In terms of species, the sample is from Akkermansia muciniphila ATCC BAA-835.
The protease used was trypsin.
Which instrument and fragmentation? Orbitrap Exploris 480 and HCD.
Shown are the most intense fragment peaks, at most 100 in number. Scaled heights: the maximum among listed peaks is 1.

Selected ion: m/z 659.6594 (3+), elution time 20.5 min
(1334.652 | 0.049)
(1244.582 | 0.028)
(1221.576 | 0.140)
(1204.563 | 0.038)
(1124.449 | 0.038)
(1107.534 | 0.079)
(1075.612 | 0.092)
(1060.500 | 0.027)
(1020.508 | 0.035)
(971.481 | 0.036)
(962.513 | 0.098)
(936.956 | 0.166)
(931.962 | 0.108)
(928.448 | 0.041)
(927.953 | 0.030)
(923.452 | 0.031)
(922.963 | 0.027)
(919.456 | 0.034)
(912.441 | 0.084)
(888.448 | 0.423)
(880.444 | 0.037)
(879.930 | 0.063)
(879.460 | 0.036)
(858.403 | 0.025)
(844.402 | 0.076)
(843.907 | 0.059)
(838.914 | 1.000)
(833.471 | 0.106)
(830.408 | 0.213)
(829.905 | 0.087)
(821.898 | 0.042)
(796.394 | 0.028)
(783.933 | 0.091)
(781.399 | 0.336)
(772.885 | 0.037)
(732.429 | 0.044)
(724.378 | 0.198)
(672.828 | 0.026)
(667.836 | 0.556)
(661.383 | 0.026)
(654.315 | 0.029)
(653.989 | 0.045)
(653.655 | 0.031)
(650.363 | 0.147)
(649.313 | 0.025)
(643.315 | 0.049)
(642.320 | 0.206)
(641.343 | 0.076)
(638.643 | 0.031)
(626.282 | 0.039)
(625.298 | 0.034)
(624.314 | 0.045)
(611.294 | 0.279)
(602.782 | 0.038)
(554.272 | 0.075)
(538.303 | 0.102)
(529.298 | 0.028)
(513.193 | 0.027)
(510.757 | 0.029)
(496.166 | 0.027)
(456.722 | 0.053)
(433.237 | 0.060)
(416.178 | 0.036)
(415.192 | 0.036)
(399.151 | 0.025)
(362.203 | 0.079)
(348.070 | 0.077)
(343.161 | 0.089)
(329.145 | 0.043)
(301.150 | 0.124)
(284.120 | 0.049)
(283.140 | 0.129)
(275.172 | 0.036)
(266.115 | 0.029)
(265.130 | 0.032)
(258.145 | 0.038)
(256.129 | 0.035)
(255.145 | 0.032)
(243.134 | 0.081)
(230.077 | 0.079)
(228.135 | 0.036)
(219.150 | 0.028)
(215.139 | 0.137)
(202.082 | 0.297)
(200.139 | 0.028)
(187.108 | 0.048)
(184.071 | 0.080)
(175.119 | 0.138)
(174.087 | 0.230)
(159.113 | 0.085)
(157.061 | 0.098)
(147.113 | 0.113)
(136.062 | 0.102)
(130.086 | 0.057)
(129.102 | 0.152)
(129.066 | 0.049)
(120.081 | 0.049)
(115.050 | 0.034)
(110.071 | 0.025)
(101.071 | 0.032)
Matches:
1. NSVDNLLNSTNRSEASQK (99%)
Theoretical neutral mass: 1975.9559 Da
Error: +0.2 ppm
Backbone bonds with an ion: 15 of 17
Taxon: Akkermansia muciniphila
Observed mass: 1975.956 Da
Stretches of unproven order: N11-R12, S13-E14
Assigned peaks:
imm(Q)	101.071
y1-H2O	129.102
y1-NH3	130.086
y1	147.113
int SV-CO	159.113
a2	174.087
b2-H2O	184.071
int SV	187.108
int NL-CO	200.139
b2	202.082
int NL	228.135
int DN	230.077
y2-NH3	258.145
y2	275.172
b3-H2O	283.140
b3	301.150
int VDN	329.145
int DNL	343.161
y3	362.203
b4-NH3	399.151
b4	416.178
y4	433.237
y9++	510.757
b5-NH3	513.193
y10++	554.272
y11-NH3++	602.782
y11++	611.294
b6-H2O	625.298
b6-NH3	626.282
y6	649.313
precursor-H2O+++	653.655
precursor-NH3+++	653.989
y12++	667.836
y13++	724.378
y14-NH3++	772.885
y14++	781.399
y15-H2O++	829.905
y15++	838.914
y16-NH3++	879.930
y16++	888.448
y8	919.456
y17-H2O++	922.963
y17-NH3++	923.452
y17++	931.962
y9	1020.508
y10	1107.534
y11-NH3	1204.563
y11	1221.576
Further peaks fit a co-eluting peptide: EILETAEKVTGK/2 at m/z 659.37, with b2 243.134, y6 661.383, y7 732.429, y8 833.471, y9 962.513